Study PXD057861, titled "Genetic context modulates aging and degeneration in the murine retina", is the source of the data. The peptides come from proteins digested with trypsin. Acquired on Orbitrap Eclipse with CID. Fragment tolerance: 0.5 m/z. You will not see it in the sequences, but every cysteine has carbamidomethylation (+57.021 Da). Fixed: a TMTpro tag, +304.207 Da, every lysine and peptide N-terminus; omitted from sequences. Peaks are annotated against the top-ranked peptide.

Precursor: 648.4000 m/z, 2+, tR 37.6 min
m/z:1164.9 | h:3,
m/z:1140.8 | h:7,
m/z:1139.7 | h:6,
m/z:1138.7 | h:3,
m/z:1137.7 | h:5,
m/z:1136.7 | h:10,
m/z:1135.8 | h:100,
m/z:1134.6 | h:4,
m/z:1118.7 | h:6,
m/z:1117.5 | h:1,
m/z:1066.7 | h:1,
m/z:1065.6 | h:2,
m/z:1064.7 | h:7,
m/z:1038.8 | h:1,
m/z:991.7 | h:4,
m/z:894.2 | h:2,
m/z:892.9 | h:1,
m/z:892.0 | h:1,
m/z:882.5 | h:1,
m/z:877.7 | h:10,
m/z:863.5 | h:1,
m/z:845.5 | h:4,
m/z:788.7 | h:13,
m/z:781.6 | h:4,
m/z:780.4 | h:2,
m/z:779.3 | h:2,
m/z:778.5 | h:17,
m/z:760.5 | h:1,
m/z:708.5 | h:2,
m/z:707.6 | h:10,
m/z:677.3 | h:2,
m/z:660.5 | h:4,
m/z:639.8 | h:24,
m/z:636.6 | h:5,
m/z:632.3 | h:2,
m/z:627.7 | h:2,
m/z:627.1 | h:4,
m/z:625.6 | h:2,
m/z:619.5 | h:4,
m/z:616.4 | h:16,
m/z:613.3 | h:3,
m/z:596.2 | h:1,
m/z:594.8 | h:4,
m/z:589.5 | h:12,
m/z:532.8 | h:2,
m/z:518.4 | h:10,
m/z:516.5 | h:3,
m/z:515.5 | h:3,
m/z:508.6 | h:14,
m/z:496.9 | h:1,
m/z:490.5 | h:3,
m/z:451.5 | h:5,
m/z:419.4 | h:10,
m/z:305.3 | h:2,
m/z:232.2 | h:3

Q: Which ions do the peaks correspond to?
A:
ion	m/z
y1	451.5
y2	508.6
y3	636.6
y4	707.6
y5	778.5
y6	877.7
b1	419.4
b2	518.4
b3	589.5
b4	660.5
b5	788.7
b6	845.5
y3-NH3	619.5
prec-H2O²⁺	639.8
y4 iso1	708.5

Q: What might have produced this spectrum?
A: NVAAQGK (very high)

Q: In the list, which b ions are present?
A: b1, b2, b3, b4, b5 and b6.

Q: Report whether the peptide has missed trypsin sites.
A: None were missed.

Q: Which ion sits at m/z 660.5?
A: mz=660.5; ion=b4; description=the first 4 residues (NVAA), charge 1+

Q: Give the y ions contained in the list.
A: y1, y2, y3, y4, y5 and y6.